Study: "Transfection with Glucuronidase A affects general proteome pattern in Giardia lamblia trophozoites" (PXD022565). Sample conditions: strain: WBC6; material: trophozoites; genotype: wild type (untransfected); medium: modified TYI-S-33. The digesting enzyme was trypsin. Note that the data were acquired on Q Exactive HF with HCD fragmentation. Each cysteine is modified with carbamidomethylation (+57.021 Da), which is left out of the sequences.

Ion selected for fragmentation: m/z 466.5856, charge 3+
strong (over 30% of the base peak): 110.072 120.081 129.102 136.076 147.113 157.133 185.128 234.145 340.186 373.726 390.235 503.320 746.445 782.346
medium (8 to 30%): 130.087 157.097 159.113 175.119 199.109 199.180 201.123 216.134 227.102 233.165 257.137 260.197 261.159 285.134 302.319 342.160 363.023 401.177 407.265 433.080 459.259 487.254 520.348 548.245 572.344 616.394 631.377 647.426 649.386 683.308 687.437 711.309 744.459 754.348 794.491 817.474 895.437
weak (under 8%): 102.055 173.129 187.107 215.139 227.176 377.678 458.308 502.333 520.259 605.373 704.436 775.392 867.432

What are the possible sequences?
ERDFYAILGVSK - 0.99

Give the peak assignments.
102.06: a1
120.08: imm. F
129.10: y1-H2O
130.09: y1-NH3
136.08: imm. Y
147.11: y1
187.11: y4-NH3^2
216.13: y2-H2O
234.15: y2
390.24: y4
401.18: b3
503.32: y5
548.25: b4
687.44: y7
711.31: b5
754.35: a6
782.35: b6
867.43: a7
895.44: b7

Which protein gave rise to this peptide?
Chaperone protein dnaJ (QR46_4514, A0A132NN54), residues 24 to 35.

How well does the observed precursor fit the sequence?
The theoretical m/z is 466.5856, which gives an error of -0.1 ppm.

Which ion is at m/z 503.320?
m/z 503.320 is y5: the last 5 residues (LGVSK), charge 1+.